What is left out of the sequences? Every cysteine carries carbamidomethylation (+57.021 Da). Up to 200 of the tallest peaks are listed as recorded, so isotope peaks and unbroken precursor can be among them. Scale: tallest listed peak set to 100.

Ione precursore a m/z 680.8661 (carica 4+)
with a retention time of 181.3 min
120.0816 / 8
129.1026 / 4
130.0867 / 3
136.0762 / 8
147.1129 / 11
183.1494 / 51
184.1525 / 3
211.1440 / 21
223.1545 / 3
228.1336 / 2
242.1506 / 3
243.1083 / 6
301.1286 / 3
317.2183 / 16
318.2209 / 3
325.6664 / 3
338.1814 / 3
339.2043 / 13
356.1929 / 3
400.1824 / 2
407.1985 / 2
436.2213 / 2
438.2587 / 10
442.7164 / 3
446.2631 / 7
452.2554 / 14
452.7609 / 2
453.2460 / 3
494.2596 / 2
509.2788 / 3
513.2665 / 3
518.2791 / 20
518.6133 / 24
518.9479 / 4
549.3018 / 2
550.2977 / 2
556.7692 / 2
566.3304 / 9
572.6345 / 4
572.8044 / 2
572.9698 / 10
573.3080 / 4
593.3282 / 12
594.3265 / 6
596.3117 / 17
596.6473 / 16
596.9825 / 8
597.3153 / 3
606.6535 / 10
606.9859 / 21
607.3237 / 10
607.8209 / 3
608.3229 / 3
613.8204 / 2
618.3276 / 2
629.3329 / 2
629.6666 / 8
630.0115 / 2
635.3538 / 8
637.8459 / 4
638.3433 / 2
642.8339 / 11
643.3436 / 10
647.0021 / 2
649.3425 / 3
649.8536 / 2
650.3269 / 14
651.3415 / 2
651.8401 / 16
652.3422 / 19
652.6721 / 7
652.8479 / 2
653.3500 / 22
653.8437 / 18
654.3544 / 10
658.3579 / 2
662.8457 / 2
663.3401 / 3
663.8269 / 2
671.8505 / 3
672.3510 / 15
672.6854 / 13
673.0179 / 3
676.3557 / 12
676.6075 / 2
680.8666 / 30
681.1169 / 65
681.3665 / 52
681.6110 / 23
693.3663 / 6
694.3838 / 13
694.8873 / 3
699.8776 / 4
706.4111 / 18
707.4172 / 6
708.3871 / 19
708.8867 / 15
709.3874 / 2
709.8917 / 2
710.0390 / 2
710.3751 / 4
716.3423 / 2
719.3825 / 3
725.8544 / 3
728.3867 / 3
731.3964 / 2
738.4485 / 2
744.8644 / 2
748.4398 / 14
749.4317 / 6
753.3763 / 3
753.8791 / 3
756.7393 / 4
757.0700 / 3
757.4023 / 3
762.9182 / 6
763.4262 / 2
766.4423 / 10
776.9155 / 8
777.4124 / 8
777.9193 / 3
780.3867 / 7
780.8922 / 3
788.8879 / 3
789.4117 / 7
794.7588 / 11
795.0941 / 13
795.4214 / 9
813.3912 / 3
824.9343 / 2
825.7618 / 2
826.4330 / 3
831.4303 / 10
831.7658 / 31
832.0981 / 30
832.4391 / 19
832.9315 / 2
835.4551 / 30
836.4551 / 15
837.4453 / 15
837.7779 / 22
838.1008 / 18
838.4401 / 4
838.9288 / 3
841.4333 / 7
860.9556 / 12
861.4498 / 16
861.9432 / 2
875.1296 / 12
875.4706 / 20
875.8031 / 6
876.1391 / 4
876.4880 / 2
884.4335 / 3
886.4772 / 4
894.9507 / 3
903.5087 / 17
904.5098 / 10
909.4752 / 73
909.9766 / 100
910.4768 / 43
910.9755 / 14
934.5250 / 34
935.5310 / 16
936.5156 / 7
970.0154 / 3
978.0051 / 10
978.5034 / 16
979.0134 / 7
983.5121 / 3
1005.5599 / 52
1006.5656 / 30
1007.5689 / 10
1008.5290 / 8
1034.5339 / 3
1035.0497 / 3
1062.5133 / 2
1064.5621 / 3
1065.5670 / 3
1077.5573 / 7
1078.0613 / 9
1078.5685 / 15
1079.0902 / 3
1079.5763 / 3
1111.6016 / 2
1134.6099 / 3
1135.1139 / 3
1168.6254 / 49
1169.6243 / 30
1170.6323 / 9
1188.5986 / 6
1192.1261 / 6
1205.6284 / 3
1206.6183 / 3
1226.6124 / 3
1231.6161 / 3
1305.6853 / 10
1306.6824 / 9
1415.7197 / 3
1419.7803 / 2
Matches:
1. PLQNLSLHPGSSALHYAVELFEGLK: 0.99
Modified residues: none | Molecular formula: C125H194N32O36 | Precursor mass error: +0.7 ppm | Backbone bonds with an ion: 20 of 24 | From protein: Branched-chain-amino-acid aminotransferase, cytosolic (BCAT1, P54687) | Protein positions: 75-99 | Species: Homo sapiens | Precursor neutral mass: 2719.435 Da | Residues the ladder does not order: S6-L7, G10-S11, S12-A13, G23-L24
Identified fragments: {"120.0816": "imm F", "129.1026": "y1-H2O", "130.0867": "y1-NH3", "136.0762": "imm Y", "147.1129": "y1", "183.1494": "a2", "184.1525": "a2 iso1", "211.1440": "b2", "228.1336": "internal-NL", "242.1506": "internal-LQ", "243.1083": "internal-QN", "301.1286": "internal-HY", "317.2183": "y3", "318.2209": "y3 iso1", "338.1814": "internal-SLH", "339.2043": "b3", "356.1929": "internal-LQN", "400.1824": "internal-PGSSA", "436.2213": "b4-NH3", "446.2631": "y4", "452.2554": "b8^2+", "452.7609": "b8^2+ iso1", "453.2460": "b4", "513.2665": "internal-PGSSAL", "518.2791": "b15^3+", "518.6133": "b15^3+ iso1", "518.9479": "b15^3+ iso2", "549.3018": "b5-NH3", "566.3304": "b5", "572.6345": "b16^3+", "572.8044": "b11^2+", "593.3282": "y5", "594.3265": "y5 iso1", "596.3117": "b17^3+", "596.6473": "b17^3+ iso1", "596.9825": "b17^3+ iso2", "597.3153": "b17^3+ iso3", "606.6535": "y17^3+", "606.9859": "y17^3+ iso1", "607.3237": "y17^3+ iso2", "629.3329": "b18^3+", "635.3538": "b6-H2O", "642.8339": "b13-H2O^2+", "651.8401": "b13^2+", "652.3422": "y18^3+", "652.6721": "y18^3+ iso1", "672.3510": "b19^3+", "672.6854": "b19^3+ iso1", "673.0179": "b19^3+ iso2", "676.3557": "prec-H2O^4+", "676.6075": "prec-NH3^4+", "680.8666": "prec^4+", "681.1169": "prec^4+ iso1", "681.3665": "prec^4+ iso2", "681.6110": "prec^4+ iso3", "699.8776": "b14-NH3^2+", "706.4111": "y6", "707.4172": "y6 iso1", "708.3871": "b14^2+", "708.8867": "b14^2+ iso1", "709.3874": "b14^2+ iso2", "709.8917": "b14^2+ iso3", "710.0390": "b20^3+", "710.3751": "b20^3+ iso1", "738.4485": "a7", "748.4398": "b7-H2O", "756.7393": "y21^3+", "757.0700": "y21^3+ iso1", "757.4023": "y21^3+ iso2", "766.4423": "b7", "776.9155": "b15^2+", "777.4124": "b15^2+ iso1", "777.9193": "b15^2+ iso2", "794.7588": "y22^3+", "795.0941": "y22^3+ iso1", "795.4214": "y22^3+ iso2", "835.4551": "y7", "836.4551": "y7 iso1", "837.4453": "y23^3+", "837.7779": "y23^3+ iso1", "860.9556": "y16^2+", "861.4498": "y16^2+ iso1", "875.1296": "y24^3+", "875.4706": "y24^3+ iso1", "875.8031": "y24^3+ iso2", "876.1391": "y24^3+ iso3", "886.4772": "b8-NH3", "903.5087": "b8", "904.5098": "b8 iso1", "909.4752": "y17^2+", "909.9766": "y17^2+ iso1", "910.4768": "y17^2+ iso2", "910.9755": "y17^2+ iso3", "934.5250": "y8", "935.5310": "y8 iso1", "978.0051": "y18^2+", "978.5034": "y18^2+ iso1", "979.0134": "y18^2+ iso2", "1005.5599": "y9", "1006.5656": "y9 iso1", "1007.5689": "y9 iso2", "1064.5621": "b20^2+", "1134.6099": "y21^2+", "1135.1139": "y21^2+ iso1", "1168.6254": "y10", "1169.6243": "y10 iso1", "1170.6323": "y10 iso2", "1305.6853": "y11", "1306.6824": "y11 iso1"}

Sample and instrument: The sample was prepared from Homo sapiens. Sample conditions: run type: fraction series; strain: HEK293; material: cells; dose: 250 µg peptide; fraction: 04. Proteolysis: trypsin. The data were collected using HCD fragmentation.